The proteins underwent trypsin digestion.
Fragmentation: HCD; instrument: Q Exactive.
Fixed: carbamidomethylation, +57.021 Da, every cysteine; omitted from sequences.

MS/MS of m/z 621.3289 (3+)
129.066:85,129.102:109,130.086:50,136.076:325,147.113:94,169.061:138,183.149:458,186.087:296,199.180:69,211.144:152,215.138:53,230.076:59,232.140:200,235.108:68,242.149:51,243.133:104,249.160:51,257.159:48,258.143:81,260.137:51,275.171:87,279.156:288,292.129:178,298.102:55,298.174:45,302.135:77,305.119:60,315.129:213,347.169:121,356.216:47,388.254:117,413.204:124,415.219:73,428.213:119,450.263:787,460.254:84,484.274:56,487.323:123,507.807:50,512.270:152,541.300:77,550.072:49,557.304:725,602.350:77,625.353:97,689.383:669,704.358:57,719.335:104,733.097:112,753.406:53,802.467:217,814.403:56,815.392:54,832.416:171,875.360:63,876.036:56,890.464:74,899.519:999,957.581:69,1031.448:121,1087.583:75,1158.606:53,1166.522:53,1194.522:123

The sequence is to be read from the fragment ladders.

The precursor, m/z 621.3289 with charge state 3+, has neutral mass 1860.965 Da.

We read the y series from the C-terminus, starting from water plus a proton (19.018):
y1 147.113: +128.095 = K
y2 275.171: +128.058 = Q
y3 388.254: +113.083 = L/I
y4 487.323: +99.069 = V
y5 602.350: +115.027 = D
y6 689.383: +87.033 = S
y7 802.467: +113.084 = L/I
y8 899.519: +97.052 = P
y10 1087.583: +188.064 = a gap that fits G + M, or S + T (order open)
Mass difference, last y ion to MH+: 774.39 = a gap of unknown composition

b ladder, read from the N-terminal end, beginning with a proton (1.007):
b2 186.087: +185.080 = a gap that fits A + N, or G + Q (order open)
b3 315.129: +129.042 = E
b4 428.213: +113.084 = L/I
b5 541.300: +113.087 = L/I
b6 704.358: +163.058 = Y
b? 832.416: +128.058 = a gap that fits Q, or A + G (order open)

Across the two ladders, b 704.358 to the complement of y 1087.583: 71.04 = A
Across the two ladders, b 832.416 to the complement of y 1087.583: 57.02 = G
Across the two ladders, b 832.416 to the complement of y 899.519: 131.04 = M

What the steps support is <185.080>ELLYAGMPLSDVLQK; they leave the rest open. Leu and Ile weigh the same, so both are written L.

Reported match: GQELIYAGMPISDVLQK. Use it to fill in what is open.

185.080: GQ, 185.080 by calculation
Calculated mass 1860.966 Da; observed 1860.965 Da.

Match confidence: 99%
Labelled peaks:
AG internal 129.066
y1-18 129.102
y1-17 130.086
Y immonium 136.076
y1 147.113
b2-17 169.061
PI-28 internal 183.149
b2 186.087
PI internal 211.144
EL-28 internal 215.138
YA internal 235.108
LQ internal 242.149
EL internal 243.133
y2-18 257.159
y2-17 258.143
y2 275.171
YAG internal 292.129
b3-17 298.102
PIS internal 298.174
SDV internal 302.135
b3 315.129
ELI internal 356.216
y3 388.254
PISD internal 413.204
ISDV internal 415.219
b4 428.213
y8^2 450.263
QELI internal 484.274
y4 487.323
PISDV internal 512.270
b5 541.300
y5 602.350
PISDVL internal 625.353
y6 689.383
b6 704.358
y7 802.467
b8-18 814.403
b8-17 815.392
b8 832.416
y8 899.519
y10 1087.583